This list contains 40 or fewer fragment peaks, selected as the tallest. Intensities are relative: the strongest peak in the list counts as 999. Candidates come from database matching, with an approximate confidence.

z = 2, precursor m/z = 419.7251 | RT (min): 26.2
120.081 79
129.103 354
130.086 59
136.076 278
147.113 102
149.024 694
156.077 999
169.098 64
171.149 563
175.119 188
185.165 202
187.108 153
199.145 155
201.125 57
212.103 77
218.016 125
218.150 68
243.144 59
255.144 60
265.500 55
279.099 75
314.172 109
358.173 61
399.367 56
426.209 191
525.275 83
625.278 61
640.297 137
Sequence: VVDVGGGVH
Chance of being right: 0.99
Modifications: none
Theoretical neutral mass: 837.4345 Da
Precursor error: +1.4 ppm
Backbone bonds with an ion: 5 of 8
Observed mass: 837.436 Da
Peptide ends: one end was not made by the enzyme
Order not fixed by the main ion series: none
Identified fragments: y1 = 156.077; y2 = 255.144; y5 = 426.209; y6 = 525.275; y7 = 640.297; b2 = 199.145; b3 = 314.172; a2 = 171.149

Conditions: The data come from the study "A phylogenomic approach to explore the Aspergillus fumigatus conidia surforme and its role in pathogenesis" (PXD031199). Experimental condition: material: conidial surface peptides (trypsin shaving); medium: potato dextrose agar. Peptides were produced with trypsin as the protease. Data were collected on Q Exactive HF.